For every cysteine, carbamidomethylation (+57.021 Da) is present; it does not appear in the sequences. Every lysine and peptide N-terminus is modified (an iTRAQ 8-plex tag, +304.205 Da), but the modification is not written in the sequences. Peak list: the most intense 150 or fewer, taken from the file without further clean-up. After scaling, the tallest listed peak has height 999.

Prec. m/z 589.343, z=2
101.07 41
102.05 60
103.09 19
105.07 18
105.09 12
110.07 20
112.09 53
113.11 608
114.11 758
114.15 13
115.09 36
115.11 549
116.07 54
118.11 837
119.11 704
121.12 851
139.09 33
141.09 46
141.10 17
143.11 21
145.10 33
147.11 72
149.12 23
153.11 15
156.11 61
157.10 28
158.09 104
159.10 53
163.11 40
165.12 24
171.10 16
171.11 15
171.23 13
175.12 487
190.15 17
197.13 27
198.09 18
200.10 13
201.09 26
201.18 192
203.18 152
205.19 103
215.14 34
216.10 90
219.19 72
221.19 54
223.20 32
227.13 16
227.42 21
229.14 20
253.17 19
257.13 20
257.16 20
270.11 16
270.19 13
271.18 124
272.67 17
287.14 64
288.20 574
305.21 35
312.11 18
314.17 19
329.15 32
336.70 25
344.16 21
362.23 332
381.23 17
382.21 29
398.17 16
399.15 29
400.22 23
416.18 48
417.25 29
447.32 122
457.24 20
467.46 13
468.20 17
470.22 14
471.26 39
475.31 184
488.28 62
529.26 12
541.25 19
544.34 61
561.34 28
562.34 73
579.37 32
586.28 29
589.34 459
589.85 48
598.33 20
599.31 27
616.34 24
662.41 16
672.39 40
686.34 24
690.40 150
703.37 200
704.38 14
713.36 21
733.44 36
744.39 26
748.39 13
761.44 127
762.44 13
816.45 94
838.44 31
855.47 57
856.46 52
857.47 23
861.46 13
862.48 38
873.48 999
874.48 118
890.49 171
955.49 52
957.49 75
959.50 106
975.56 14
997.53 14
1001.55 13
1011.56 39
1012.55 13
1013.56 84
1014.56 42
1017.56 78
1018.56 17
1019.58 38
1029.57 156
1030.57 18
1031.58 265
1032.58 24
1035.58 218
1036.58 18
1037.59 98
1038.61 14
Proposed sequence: GISQAEIR 99%
Calculated monoisotopic mass: 1176.6769 Da
Bonds covered: 7 of 7
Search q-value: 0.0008
Annotated peaks: b6-NH3 at 873.48, reporter at 121.12, reporter at 118.11, reporter at 114.11, reporter at 119.11, reporter at 113.11, y2 at 288.20, reporter at 115.11, y1 at 175.12, precursor 2+ at 589.34, b1 at 362.23, y6 at 703.37, b2 at 475.31, b6 at 890.49, b4 at 690.40, b5 at 761.44, y2-NH3 at 271.18, a2 at 447.32, b6-NH3 M+1 at 874.48, y1-NH3 at 158.09, y7 at 816.45, internal SQ at 216.10, b3 at 562.34, internal SQA at 287.14, y4 at 488.28, b3-H2O at 544.34, Imm-E at 102.05, Imm-R-NH3 at 112.09, precursor 2+ M+1 at 589.85, Imm-Q at 101.07, b4-H2O at 672.39, y4-NH3 at 471.26, cleaved tag at 305.21, internal QAE at 329.15, y3 at 417.25, y5-NH3 at 599.31, internal AE at 201.09, y5 at 616.34, y6-NH3 at 686.34, y3-NH3 at 400.22, y5-H2O at 598.33, internal AEI at 314.17, internal SQ-H2O at 198.09, a4 at 662.41, y6 M+1 at 704.38, internal QA at 200.10, y2-H2O at 270.19

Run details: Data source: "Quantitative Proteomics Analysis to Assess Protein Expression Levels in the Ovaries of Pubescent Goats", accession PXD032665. Material from Capra hircus was analysed. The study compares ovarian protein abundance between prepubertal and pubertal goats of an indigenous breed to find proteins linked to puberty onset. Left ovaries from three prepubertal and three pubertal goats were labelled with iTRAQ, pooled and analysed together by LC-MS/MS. The sample: strain: Anhui white goat; material: ovary; itraq mix: prepubertal and pubertal ovaries. Protease for the digest: trypsin. The instrument in this experiment was Q Exactive HF.